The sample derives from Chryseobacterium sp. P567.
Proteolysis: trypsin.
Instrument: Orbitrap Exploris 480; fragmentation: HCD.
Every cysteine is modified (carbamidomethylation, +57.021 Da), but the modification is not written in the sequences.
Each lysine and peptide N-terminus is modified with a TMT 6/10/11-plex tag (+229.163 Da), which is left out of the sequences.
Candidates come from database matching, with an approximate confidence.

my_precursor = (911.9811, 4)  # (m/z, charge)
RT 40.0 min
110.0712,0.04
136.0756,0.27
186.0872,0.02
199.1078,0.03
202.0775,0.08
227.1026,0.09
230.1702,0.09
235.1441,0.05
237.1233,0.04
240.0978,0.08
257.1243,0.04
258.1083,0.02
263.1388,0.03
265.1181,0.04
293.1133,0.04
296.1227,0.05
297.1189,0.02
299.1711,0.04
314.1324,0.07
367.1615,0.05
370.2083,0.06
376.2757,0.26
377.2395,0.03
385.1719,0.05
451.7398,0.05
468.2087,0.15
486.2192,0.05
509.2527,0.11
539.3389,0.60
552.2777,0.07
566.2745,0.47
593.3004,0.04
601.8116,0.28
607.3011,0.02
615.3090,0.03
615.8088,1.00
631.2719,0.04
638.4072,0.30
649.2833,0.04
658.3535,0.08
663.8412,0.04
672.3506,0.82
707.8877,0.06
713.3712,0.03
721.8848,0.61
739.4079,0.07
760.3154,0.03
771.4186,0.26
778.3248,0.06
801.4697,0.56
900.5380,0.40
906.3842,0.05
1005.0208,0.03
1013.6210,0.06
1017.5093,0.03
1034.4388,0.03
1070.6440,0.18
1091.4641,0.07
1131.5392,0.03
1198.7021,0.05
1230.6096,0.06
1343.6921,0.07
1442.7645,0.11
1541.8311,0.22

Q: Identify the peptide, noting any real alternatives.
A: FPQHYDNVLVVPESATYEQQGIVYVYK, very high

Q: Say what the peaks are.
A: Imm-H at 110.0712, Imm-Y at 136.0756, internal-QG at 186.0872, internal-PE-CO at 199.1078, internal-PE at 227.1026, tag ion at 230.1702, internal-VY-CO at 235.1441, internal-TY-CO at 237.1233, internal-EQ-H2O at 240.0978, internal-QQ at 257.1243, internal-EQ at 258.1083, internal-VY at 263.1388, internal-TY at 265.1181, internal-YE at 293.1133, internal-PES-H2O at 296.1227, internal-QGI at 299.1711, internal-PES at 314.1324, b_4++ at 370.2083, y_1 at 376.2757, b_1 at 377.2395, internal-PESA at 385.1719, b_5++ at 451.7398, internal-PESAT at 486.2192, b_6++ at 509.2527, y_2 at 539.3389, b_7++ at 566.2745, b_8-NH3++ at 607.3011, b_8++ at 615.8088, y_3 at 638.4072, internal-PESATY at 649.2833, b_9-NH3++ at 663.8412, b_9++ at 672.3506, b_10-NH3++ at 713.3712, b_10++ at 721.8848, b_4 at 739.4079, b_11++ at 771.4186, y_4 at 801.4697, y_5 at 900.5380, b_16-H2O++ at 1005.0208, y_6 at 1013.6210, y_7 at 1070.6440, b_7 at 1131.5392, y_8 at 1198.7021, b_8 at 1230.6096, b_9 at 1343.6921, b_10 at 1442.7645, b_11 at 1541.8311

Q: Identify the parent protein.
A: Efflux RND transporter periplasmic adaptor subunit (EU348_22140, A0A411DTL4, Chryseobacterium indologenes), residues 303 to 329 (shared; other genes: 1).